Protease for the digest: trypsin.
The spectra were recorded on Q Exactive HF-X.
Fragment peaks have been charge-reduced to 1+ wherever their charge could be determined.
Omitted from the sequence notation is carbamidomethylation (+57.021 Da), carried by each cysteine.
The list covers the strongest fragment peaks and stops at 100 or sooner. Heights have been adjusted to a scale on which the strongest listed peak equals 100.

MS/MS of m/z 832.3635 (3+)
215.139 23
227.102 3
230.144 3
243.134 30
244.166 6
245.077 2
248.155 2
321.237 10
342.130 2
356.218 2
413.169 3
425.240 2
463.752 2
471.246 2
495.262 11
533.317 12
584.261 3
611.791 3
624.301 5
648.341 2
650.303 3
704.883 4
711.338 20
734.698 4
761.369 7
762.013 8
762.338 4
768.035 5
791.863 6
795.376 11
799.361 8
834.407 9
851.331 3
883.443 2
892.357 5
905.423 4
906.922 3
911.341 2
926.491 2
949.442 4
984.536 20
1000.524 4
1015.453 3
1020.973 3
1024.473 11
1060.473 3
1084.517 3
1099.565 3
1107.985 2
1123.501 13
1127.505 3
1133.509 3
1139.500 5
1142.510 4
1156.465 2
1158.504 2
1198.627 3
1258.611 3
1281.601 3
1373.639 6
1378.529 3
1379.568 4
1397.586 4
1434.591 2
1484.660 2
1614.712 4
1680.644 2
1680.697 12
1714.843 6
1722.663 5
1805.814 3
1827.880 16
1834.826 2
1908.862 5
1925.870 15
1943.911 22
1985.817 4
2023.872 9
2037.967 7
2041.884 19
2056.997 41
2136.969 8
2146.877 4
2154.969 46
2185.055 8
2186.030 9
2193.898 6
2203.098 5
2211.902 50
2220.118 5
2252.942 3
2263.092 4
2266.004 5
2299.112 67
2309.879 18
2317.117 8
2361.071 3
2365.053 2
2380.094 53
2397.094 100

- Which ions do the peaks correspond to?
  y4+ at 495.262 | y5+ at 624.301 | y6+ at 711.338 | y7+ at 892.357 | y8+ at 1024.473 | y9+ at 1139.500 | y11+ at 1397.586 | y18+ at 2252.942 | b2+ at 243.134 | b3+ at 356.218 | b4+ at 471.246 | y8-H3PO4+ at 926.491 | y8-H3PO4++ at 463.752 | y11-H2O+ at 1379.568 | y11-H3PO4++ at 650.303 | y14-H3PO4+ at 1680.697 | y15-H3PO4++ at 906.922 | y17-H3PO4+ at 2041.884 | y18-H3PO4+ at 2154.969 | y19-H3PO4++ at 1142.510 | b9-H3PO4+ at 1000.524 | b11-H3PO4+ at 1258.611 | b12-H3PO4+ at 1373.639 | a2+ at 215.139

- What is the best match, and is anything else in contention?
  1. IEIDNK[+4.0251]VS[+79.9663]DEEDK[+4.0251]T[+79.9663]SEGQER[+6.0201] | 0.95